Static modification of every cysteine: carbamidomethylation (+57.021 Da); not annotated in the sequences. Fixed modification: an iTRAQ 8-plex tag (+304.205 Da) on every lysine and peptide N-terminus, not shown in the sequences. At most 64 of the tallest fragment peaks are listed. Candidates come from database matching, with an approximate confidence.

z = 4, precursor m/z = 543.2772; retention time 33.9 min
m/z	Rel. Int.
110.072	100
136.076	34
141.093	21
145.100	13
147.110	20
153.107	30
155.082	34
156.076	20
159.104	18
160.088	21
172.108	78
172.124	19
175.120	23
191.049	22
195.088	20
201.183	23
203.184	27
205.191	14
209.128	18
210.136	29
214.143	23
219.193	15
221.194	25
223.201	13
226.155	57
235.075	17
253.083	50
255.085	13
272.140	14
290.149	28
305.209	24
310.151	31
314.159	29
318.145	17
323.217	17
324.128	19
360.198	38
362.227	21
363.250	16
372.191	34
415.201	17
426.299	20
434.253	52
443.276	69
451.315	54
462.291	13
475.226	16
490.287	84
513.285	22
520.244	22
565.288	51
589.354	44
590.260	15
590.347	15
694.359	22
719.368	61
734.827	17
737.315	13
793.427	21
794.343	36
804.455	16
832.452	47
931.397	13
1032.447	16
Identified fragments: 110.072 [immonium H], 175.120 [y1], 305.209 [cleaved tag], 324.128 [internal GHE], 360.198 [y3], 362.227 [b1], 462.291 [a2], 475.226 [y4], 490.287 [b2], 513.285 [b7 2+], 589.354 [b3], 590.260 [y5], 734.827 [y13 2+], 737.315 [y6], 794.343 [y7], 931.397 [y8], 1032.447 [y9]
Best candidate: GQVIGHEITHGFDDQGR, firm
Calculated mass: 2169.0870 Da
Error: -3.4 ppm
Explained intensity: 28%
Backbone bonds with an ion: 13 of 16
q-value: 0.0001
Source protein: Endothelin-converting enzyme 1 (C7M84_021305, A0A3R7LPK0)
Residues: 630-646
Protein's organism: Penaeus vannamei
Residues the ladder does not order: G5-E7, Q15-G16

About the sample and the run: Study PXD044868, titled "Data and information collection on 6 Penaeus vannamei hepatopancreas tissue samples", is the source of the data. Biological source: Penaeus vannamei. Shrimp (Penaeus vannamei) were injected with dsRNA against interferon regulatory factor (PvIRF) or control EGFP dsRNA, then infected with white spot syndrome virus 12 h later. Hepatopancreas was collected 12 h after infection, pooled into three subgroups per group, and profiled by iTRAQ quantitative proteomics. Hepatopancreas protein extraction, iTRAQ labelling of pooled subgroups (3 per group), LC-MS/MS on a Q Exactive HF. The proteins had been digested by trypsin. The peptides were measured on Q Exactive HF.